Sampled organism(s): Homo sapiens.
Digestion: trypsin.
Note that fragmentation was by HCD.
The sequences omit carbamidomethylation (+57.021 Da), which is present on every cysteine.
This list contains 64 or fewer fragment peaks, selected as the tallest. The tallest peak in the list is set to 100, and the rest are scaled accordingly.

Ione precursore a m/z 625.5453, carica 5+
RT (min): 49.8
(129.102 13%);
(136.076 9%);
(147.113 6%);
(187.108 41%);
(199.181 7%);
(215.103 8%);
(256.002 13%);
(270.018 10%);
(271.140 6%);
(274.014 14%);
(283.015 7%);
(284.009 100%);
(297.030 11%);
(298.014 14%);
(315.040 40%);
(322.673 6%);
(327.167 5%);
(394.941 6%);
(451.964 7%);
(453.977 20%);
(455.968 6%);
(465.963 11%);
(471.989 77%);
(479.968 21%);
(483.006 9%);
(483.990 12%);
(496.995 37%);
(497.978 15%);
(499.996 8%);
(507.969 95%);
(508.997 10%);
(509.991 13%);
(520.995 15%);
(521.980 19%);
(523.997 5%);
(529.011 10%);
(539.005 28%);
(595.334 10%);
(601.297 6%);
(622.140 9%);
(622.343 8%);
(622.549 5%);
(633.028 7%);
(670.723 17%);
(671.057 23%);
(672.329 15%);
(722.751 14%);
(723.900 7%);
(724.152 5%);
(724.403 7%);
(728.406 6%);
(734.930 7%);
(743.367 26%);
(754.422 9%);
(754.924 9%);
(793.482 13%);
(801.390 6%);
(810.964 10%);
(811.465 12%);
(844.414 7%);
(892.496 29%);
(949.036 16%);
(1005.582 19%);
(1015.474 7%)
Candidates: {"DVTREAATNGVLLYLDKEDKVYLKLEK": "99%"}
PTMs: none
Chemical formula: C140H231N35O45
Calculated mass: 3122.6863 Da
Neutral mass: 3122.690 Da
Fragment assignments:
(129.102 13%) "y1-H2O";
(136.076 9%) "immonium Y";
(147.113 6%) "y1";
(187.108 41%) "a2";
(199.181 7%) "?";
(215.103 8%) "b2";
(256.002 13%) "?";
(270.018 10%) "?";
(271.140 6%) "internal NGV";
(274.014 14%) "?";
(283.015 7%) "?";
(284.009 100%) "?";
(297.030 11%) "?";
(298.014 14%) "?";
(315.040 40%) "?";
(322.673 6%) "?";
(327.167 5%) "?";
(394.941 6%) "?";
(451.964 7%) "?";
(453.977 20%) "?";
(455.968 6%) "?";
(465.963 11%) "?";
(471.989 77%) "?";
(479.968 21%) "?";
(483.006 9%) "?";
(483.990 12%) "?";
(496.995 37%) "?";
(497.978 15%) "?";
(499.996 8%) "?";
(507.969 95%) "?";
(508.997 10%) "?";
(509.991 13%) "?";
(520.995 15%) "?";
(521.980 19%) "?";
(523.997 5%) "?";
(529.011 10%) "?";
(539.005 28%) "?";
(595.334 10%) "y14³⁺";
(601.297 6%) "b5";
(622.140 9%) "p-NH3⁵⁺";
(622.343 8%) "p-NH3⁵⁺ isotope";
(622.549 5%) "p-NH3⁵⁺ 2nd isotope";
(633.028 7%) "y15³⁺";
(670.723 17%) "y16³⁺";
(671.057 23%) "y16³⁺ isotope";
(672.329 15%) "b6";
(722.751 14%) "y18³⁺";
(723.900 7%) "?";
(724.152 5%) "?";
(724.403 7%) "?";
(728.406 6%) "?";
(734.930 7%) "?";
(743.367 26%) "b7";
(754.422 9%) "y12²⁺";
(754.924 9%) "y12²⁺ isotope";
(793.482 13%) "y6";
(801.390 6%) "?";
(810.964 10%) "y13²⁺";
(811.465 12%) "y13²⁺ isotope";
(844.414 7%) "b8";
(892.496 29%) "y14²⁺";
(949.036 16%) "y15²⁺";
(1005.582 19%) "y16²⁺";
(1015.474 7%) "b10"